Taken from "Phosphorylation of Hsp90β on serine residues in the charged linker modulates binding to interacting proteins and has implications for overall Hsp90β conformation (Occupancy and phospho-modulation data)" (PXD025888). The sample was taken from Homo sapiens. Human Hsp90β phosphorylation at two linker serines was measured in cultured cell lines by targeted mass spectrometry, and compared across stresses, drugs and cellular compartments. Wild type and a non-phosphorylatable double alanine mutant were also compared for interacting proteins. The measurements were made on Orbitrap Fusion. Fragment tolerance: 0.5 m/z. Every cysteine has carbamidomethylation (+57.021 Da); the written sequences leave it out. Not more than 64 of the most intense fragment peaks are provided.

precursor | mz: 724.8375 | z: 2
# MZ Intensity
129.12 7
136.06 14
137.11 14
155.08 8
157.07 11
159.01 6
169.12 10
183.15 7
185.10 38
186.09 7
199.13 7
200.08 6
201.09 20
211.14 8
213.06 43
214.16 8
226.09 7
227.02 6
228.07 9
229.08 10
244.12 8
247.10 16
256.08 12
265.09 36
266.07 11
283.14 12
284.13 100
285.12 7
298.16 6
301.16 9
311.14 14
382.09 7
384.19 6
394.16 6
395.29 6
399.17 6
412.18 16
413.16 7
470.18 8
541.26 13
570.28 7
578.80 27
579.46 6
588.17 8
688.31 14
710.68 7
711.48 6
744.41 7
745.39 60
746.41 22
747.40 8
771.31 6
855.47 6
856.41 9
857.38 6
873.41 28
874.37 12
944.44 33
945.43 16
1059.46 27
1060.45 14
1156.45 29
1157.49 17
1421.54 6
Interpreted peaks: {"y1 +R[Label:13C(6)15N(4)]": 185.10, "y2 +V": 284.13, "y3 +D": 399.17, "y4 +A": 470.18, "y5 +A": 541.26, "y6 +F": 688.31, "y7 +G": 745.39, "y8 +Q": 873.41, "y9 +A": 944.44, "y10 +D": 1059.46, "y11 +P": 1156.45, "y11(2+)": 578.80, "y3-NH3": 382.09, "y8-H2O": 855.47, "y8-NH3": 856.41, "a2": 265.09, "immonium Y": 136.06, "y7 13C": 746.41, "y8-NH3 13C": 857.38, "y8 13C": 874.37, "y9 13C": 945.43, "y10 13C": 1060.45, "y11 13C": 1157.49}
Call: EYPDAQGFAADVR[Label:13C(6)15N(4)]
Certainty: 0.99
Molecular formula: C57[13C]6H91N13[15N]4O22 | Precursor mass error: -0.2 ppm | Bond coverage: 11 of 12 | Precursor neutral mass: 1447.660 Da | Order not fixed by the main ion series: E1-Y2